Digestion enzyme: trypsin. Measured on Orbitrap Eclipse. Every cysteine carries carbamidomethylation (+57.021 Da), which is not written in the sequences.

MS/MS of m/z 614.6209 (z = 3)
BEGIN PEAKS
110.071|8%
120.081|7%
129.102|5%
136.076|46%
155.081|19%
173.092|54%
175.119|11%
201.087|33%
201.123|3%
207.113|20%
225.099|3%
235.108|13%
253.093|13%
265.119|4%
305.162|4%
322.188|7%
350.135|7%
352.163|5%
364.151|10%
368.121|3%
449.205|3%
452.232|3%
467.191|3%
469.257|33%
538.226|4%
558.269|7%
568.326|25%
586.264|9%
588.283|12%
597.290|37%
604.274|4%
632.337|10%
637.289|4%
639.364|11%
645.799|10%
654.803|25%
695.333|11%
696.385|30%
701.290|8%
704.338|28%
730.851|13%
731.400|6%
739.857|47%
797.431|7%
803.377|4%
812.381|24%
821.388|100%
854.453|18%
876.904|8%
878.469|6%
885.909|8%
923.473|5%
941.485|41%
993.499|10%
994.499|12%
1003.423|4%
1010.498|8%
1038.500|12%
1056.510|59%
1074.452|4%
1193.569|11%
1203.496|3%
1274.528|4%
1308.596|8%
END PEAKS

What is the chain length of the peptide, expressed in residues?
17 residues long.

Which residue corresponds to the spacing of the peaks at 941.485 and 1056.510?
gap=115.025; residue=asparagine (N) with deamidation; residue mass=115.027

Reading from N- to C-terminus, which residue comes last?
That is arginine (R).

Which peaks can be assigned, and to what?
110.071: imm(H)
120.081: imm(F)
136.076: imm(Y)
173.092: a2
175.119: y1
201.087: b2
207.113: internal-YA-CO
225.099: internal-DH-CO
235.108: internal-YA
253.093: internal-DH
305.162: y2-NH3
322.188: y2
352.163: internal-VDH
364.151: b3
368.121: internal-DHN[+0.9840]
449.205: internal-YAVD
452.232: y3-NH3
467.191: internal-VDHN[+0.9840]
469.257: y3
568.326: y4
588.283: y11-H2O++
597.290: y11++
639.364: y5
645.799: y12-H2O++
654.803: y12++
695.333: y13-H2O++
696.385: y6
704.338: y13++
730.851: y14-H2O++
739.857: y14++
797.431: y7
812.381: y15-H2O++
821.388: y15++
854.453: y8
876.904: y16-H2O++
885.909: y16++
923.473: y9-H2O
941.485: y9
1038.500: y10-H2O
1056.510: y10
1193.569: y11
1203.496: b12
1274.528: b13
1308.596: y12

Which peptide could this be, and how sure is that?
AEYAVDHN[+0.9840]SGTGAVFFR
Confidence: 0.99

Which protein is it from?
Protein TOC75, chloroplastic (TOC75, Q43715, Pisum sativum), residues 788 to 804; the same sequence is also encoded elsewhere (other genes: 1).